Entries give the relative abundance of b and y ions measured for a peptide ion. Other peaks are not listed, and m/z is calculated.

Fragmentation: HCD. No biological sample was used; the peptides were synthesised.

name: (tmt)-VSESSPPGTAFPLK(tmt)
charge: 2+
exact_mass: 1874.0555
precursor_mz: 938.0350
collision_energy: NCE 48
mass: [329.239,376.276,416.271,489.360,545.313,586.413,632.345,719.377,733.481,804.518,816.430,1071.552]
y: [92,100,57,19,87,83,61,41,13,4,2,2]
ion: ["b1+","y1+","b2+","y2+","b3+","y3+","b4+","b5+","y4+","y5+","b6+","b9+"]

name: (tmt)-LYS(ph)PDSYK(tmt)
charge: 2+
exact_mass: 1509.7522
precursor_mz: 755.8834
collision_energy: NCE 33
mass: [343.254,376.276,506.318,539.339,626.371,741.398,838.451,885.396]
y: [100,41,30,15,66,6,64,4]
ion: ["b1+","y1+","b2+","y2+","y3+","y4+","y5+","b5+"]

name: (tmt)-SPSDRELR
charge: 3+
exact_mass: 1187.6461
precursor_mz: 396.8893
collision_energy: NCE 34
mass: [175.119,287.177,288.203,317.202,344.690,386.711,417.246,436.733,451.232,501.287,507.775,616.314]
y: [47,100,63,52,6,28,25,38,54,14,23,33]
ion: ["y1+","y4++","y2+","b1+","y5++","b5++","y3+","y7++","b6++","b3+","b7++","b4+"]

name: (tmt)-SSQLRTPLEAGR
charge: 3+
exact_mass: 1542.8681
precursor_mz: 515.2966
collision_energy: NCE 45
mass: [175.119,232.140,303.178,317.202,321.682,401.243,404.234,432.220,450.257,451.766,500.293,506.799,532.293,545.304,556.835,570.828,614.344,621.356,642.357,645.377,656.875,685.385,743.405]
y: [82,13,82,22,7,27,45,34,3,19,4,3,100,32,14,2,4,21,89,31,2,7,26]
ion: ["y1+","y2+","y3+","b1+","y6++","b5++","b2+","y4+","y8++","b6++","b7++","y9++","b3+","y5+","b8++","y10++","y11++","b9++","y6+","b4+","b10++","b11++","y7+"]

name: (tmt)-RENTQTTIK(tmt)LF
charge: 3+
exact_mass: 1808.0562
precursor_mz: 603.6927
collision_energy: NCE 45
mass: [166.086,193.639,258.161,279.170,315.182,365.706,429.735,480.259,515.314,530.783,587.325,629.357,636.428,712.403,730.405,749.512,850.560,858.463,951.608,959.511,1060.558,1173.642]
y: [22,20,17,10,22,24,77,33,18,47,25,15,100,13,14,34,22,13,17,8,22,17]
ion: ["y1+","b1++","b2++","y2+","b3++","b4++","b5++","b6++","b2+","b7++","b8++","b3+","y3+","y10++","b4+","y4+","y5+","b5+","y6+","b6+","b7+","b8+"]

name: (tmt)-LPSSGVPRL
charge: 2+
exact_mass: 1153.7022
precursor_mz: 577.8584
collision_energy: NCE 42
mass: [271.176,288.203,343.254,385.256,406.735,440.307,484.324,512.311,527.339,614.371,628.378,671.393,715.410,770.461,812.462]
y: [22,1,96,19,1,2,2,7,4,6,8,45,11,22,100]
ion: ["y5++","y2+","b1+","y3+","y8++","b2+","y4+","b8++","b3+","b4+","y6+","b5+","y7+","b6+","y8+"]

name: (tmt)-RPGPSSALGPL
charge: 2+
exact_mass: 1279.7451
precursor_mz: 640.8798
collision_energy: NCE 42
mass: [132.102,229.155,286.176,362.719,386.271,406.235,441.753,498.295,526.806,540.346,575.333,724.430,811.462,882.500,895.488,995.584,1052.605]
y: [2,100,24,3,25,16,30,15,18,1,3,1,8,18,2,8,17]
ion: ["y1+","y2+","y3+","b5++","b1+","b6++","b7++","b8++","b9++","b3+","b10++","b5+","b6+","b7+","y10+","b8+","b9+"]

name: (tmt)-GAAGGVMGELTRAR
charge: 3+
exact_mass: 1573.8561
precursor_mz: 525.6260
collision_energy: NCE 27
mass: [175.119,246.156,287.192,308.698,358.229,401.730,429.266,467.250,486.287,503.305,543.309,609.325,642.377,665.361,700.880,773.418,802.453,830.439,959.482]
y: [63,14,6,56,6,7,8,33,35,16,68,10,100,39,36,13,16,11,18]
ion: ["y1+","y2+","b1+","y5++","b2+","y7++","b3+","y8++","b4+","y4+","b5+","y12++","b6+","b12++","b13++","b7+","y7+","b8+","b9+"]

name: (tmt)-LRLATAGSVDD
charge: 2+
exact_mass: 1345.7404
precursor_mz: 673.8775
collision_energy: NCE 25
mass: [249.072,343.254,348.140,392.766,428.284,456.795,492.194,499.355,500.311,549.845,563.231,607.359,683.477,784.524,855.561,912.583,999.615,1098.683]
y: [8,1,2,2,2,2,1,1,8,32,1,100,2,1,2,1,2,3]
ion: ["y2+","b1+","y3+","b5++","b6++","b7++","y5+","b2+","b8++","b9++","y6+","b10++","b4+","b5+","b6+","b7+","b8+","b9+"]

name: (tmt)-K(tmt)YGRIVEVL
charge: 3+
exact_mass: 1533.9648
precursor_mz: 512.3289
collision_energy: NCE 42
mass: [132.102,231.170,294.218,375.749,404.260,482.311,538.853,587.428,588.387,652.908,702.442,785.488,948.551]
y: [72,35,24,17,30,33,15,7,20,100,4,9,17]
ion: ["y1+","y2+","b1++","b2++","b3++","b4++","b5++","b1+","b6++","b7++","b8++","y7+","y8+"]

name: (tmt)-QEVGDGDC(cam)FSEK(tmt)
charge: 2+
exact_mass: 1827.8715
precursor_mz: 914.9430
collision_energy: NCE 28
mass: [358.229,376.276,487.271,505.318,586.340,592.350,643.361,739.419,758.388,815.410,899.449,930.437,1071.498,1090.467,1186.525,1237.536,1243.546,1324.568,1342.615,1453.610,1471.657]
y: [27,38,45,9,36,16,10,6,100,3,49,44,63,3,7,3,21,2,11,7,9]
ion: ["b1+","y1+","b2+","y2+","b3+","y3+","b4+","y4+","b5+","b6+","y5+","b7+","y7+","b8+","y8+","b9+","y9+","b10+","y10+","b11+","y11+"]

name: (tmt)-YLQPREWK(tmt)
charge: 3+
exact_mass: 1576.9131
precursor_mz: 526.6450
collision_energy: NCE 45
mass: [376.276,393.234,444.269,472.779,506.318,508.790,536.809,562.355,593.351,601.830,634.376,691.398,731.429,944.552]
y: [57,100,9,9,74,3,2,42,7,1,54,26,6,4]
ion: ["y1+","b1+","b5++","y5++","b2+","b6++","y6++","y2+","y7++","b7++","b3+","y3+","b4+","y5+"]

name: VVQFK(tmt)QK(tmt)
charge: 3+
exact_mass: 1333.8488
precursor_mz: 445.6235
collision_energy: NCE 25
mass: [199.144,327.203,376.276,416.268,431.300,504.334,504.834,568.863,618.397]
y: [17,9,28,2,29,26,60,100,8]
ion: ["b2+","b3+","y1+","b5++","y3++","y2+","y4++","y5++","y6++"]

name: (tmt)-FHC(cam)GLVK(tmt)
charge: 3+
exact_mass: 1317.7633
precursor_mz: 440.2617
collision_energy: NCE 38
mass: [257.652,337.668,366.178,376.276,377.239,422.720,471.773,475.344,514.298,588.428,645.450,674.328,731.350,805.480,844.434]
y: [26,27,46,100,55,3,1,91,57,16,28,4,13,5,2]
ion: ["b2++","b3++","b4++","y1+","b1+","b5++","y6++","y2+","b2+","y3+","y4+","b3+","b4+","y5+","b5+"]